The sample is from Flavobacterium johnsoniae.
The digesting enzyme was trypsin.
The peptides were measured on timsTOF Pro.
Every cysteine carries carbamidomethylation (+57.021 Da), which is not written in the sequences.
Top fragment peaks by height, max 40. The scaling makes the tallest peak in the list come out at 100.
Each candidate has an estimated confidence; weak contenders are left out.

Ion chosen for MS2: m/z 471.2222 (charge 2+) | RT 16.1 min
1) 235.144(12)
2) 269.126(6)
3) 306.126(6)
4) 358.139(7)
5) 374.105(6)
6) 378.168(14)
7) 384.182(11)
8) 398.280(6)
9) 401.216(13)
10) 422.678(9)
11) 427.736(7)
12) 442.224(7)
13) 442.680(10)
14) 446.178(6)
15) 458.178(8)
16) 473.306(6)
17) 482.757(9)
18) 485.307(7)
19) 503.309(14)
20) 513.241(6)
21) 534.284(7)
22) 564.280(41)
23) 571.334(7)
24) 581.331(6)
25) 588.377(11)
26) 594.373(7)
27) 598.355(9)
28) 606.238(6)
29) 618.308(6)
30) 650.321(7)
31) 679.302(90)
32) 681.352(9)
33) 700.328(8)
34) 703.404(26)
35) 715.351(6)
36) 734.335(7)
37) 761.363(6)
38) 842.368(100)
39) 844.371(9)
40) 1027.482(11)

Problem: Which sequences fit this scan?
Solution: VYDYPER, probability 99%

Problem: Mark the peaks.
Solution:
| m/z | ion |
|---|---|
| 401.216 | y3 |
| 564.280 | y4 |
| 679.302 | y5 |
| 842.368 | y6 |
| 378.168 | b3 |
| 235.144 | a2 |

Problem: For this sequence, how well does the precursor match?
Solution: m/z (calc) = 471.2218; error = +0.8 ppm.

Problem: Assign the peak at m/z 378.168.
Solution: m/z 378.168 is due to b3, that is, the first 3 residues (VYD), charge 1+.

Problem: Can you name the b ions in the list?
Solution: b3.